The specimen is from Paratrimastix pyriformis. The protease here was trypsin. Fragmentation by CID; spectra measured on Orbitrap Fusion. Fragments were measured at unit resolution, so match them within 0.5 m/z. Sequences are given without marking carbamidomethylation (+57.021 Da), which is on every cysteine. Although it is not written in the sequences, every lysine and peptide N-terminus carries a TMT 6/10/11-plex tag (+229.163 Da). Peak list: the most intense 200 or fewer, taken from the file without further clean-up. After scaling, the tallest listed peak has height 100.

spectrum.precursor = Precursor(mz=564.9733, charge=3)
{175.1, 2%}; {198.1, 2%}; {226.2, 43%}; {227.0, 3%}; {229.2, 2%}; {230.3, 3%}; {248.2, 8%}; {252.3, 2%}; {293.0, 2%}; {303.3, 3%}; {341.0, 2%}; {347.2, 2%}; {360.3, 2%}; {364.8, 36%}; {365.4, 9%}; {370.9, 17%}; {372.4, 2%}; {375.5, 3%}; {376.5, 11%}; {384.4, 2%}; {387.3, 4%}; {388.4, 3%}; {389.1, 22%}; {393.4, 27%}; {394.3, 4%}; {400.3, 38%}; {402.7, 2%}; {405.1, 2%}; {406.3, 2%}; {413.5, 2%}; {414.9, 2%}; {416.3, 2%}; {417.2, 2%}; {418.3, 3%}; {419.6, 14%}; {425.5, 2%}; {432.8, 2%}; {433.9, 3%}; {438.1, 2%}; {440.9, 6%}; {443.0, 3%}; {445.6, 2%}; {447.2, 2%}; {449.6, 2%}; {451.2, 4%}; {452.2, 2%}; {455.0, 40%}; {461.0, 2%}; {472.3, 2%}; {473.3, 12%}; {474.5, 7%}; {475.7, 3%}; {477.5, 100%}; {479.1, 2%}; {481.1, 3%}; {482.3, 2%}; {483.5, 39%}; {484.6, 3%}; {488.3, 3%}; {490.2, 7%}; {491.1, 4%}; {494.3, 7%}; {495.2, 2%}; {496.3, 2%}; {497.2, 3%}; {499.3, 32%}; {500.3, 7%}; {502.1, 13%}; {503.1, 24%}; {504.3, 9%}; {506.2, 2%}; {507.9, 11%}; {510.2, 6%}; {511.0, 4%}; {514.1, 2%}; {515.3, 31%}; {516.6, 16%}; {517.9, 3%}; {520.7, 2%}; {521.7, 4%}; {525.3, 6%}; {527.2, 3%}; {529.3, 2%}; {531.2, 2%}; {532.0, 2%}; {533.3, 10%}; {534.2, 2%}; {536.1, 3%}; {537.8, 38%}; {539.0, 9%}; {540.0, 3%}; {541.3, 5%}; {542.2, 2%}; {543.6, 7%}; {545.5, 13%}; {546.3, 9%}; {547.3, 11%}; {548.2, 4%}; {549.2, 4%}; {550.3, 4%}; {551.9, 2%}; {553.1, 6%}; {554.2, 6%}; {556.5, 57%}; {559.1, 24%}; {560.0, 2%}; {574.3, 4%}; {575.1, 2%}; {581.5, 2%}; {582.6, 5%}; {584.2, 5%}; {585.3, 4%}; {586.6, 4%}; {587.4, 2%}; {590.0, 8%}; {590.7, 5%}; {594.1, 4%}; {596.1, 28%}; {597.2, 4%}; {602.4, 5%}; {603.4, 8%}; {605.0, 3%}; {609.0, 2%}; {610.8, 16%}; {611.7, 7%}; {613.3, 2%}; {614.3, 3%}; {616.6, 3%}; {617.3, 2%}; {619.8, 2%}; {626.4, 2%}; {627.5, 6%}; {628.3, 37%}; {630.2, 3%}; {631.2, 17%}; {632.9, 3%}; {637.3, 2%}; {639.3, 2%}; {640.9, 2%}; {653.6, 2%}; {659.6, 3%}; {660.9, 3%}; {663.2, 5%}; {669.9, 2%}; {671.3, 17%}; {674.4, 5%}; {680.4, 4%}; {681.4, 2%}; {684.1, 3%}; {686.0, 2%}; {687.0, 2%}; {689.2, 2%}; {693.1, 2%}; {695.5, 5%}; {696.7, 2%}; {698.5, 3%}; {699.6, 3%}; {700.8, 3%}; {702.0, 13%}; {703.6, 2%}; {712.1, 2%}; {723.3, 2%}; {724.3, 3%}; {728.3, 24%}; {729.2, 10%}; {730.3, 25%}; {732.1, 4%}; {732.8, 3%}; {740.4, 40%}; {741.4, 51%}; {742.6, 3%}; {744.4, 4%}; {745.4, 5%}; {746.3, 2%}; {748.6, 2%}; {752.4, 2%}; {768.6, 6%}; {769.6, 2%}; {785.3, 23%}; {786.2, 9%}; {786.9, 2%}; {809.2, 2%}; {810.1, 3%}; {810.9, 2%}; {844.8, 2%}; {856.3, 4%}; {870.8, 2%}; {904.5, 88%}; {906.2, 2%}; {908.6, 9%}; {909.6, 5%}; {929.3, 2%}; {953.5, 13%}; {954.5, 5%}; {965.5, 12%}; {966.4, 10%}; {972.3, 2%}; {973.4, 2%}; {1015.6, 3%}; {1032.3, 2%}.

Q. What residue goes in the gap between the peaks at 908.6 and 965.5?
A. Taking the difference yields 56.9, in agreement with glycine (G), residue mass 57.0.

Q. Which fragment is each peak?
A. 503.1 (y4), 631.2 (y6), 728.3 (y7), 364.8 (y7++), 785.3 (y8), 393.4 (y8++), 856.3 (y9), 953.5 (y10), 477.5 (y10++), 590.0 (y12++), 515.3 (b3), 740.4 (b5), 908.6 (b7), 455.0 (b7++), 965.5 (b8), 483.5 (b8++), 389.1 (y3-NH3), 559.1 (precursor-H2O+++), 729.2 (y7 M+1), 786.2 (y8 M+1), 909.6 (b7 M+1), 954.5 (y10 M+1)

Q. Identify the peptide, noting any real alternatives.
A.
#1 SVVPQPAGPGAPACR (confident)